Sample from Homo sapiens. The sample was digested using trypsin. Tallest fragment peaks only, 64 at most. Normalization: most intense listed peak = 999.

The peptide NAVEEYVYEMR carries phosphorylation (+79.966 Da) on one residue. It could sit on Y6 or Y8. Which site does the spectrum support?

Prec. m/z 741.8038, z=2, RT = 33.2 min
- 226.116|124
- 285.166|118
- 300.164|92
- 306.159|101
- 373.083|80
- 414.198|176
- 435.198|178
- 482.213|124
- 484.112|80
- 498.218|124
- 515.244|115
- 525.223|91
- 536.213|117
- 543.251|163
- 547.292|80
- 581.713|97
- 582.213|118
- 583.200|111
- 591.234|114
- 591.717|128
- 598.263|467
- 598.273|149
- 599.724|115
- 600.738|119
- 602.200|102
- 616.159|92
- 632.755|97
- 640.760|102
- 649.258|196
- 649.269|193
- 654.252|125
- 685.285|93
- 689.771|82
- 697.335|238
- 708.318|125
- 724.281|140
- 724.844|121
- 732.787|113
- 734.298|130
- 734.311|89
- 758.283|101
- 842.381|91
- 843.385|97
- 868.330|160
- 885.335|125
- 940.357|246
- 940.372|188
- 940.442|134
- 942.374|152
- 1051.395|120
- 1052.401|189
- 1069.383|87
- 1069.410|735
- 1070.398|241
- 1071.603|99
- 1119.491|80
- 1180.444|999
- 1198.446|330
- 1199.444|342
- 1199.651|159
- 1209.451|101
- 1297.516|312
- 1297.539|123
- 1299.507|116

Result: site Y6, NAVEEY[Phospho]VYEMR. Supporting ion data: y4 at 598.263, y5 at 697.335 and b7 at 885.335. Fit: Y6, not Y8.

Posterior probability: 0.99
Explained peaks: 1180.444 y8-H2O, 1069.410 y7, 598.263 y4, 1199.444 y8 M+1, 1198.446 y8, 1297.516 y9, 940.357 y6, 697.335 y5, 649.258 y9^2, 435.198 y3, 414.198 b4, 885.335 b7, 1051.395 y7-H2O, 599.724 y8^2, 732.787 p-H2O^2, 306.159 y2, 525.223 b5-H2O